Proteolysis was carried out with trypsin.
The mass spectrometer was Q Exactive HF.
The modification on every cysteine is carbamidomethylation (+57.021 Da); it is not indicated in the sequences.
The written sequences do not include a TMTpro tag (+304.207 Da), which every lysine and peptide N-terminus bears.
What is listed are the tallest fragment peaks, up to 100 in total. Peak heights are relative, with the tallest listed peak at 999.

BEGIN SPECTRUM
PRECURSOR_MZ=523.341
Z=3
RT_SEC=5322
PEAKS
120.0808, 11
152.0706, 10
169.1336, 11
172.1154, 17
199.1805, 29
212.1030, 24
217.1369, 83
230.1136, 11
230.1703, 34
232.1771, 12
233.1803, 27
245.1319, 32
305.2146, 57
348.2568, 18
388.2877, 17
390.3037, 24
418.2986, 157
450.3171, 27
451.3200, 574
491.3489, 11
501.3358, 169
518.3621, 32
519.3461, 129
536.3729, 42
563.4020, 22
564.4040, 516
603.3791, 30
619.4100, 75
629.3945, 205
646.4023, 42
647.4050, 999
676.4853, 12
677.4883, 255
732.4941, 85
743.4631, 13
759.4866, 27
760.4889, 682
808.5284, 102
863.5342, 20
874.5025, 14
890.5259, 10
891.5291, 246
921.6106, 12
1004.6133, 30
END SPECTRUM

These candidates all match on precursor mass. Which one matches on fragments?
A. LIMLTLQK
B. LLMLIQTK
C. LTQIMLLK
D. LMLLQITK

Choice C (LTQIMLLK).

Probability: 99%
Assignments: 212.1030 = internal-TQ-H2O, 217.1369 = internal-IM-CO, 230.1136 = internal-TQ, 245.1319 = internal-IM, 305.2146 = intact tag, 390.3037 = a1, 418.2986 = b1, 451.3200 = y1, 491.3489 = a2, 501.3358 = b2-H2O, 519.3461 = b2, 564.4040 = y2, 619.4100 = a3, 629.3945 = b3-H2O, 647.4050 = b3, 677.4883 = y3, 732.4941 = a4, 743.4631 = b4-NH3, 760.4889 = b4, 808.5284 = y4, 863.5342 = a5, 874.5025 = b5-NH3, 891.5291 = b5, 921.6106 = y5, 1004.6133 = b6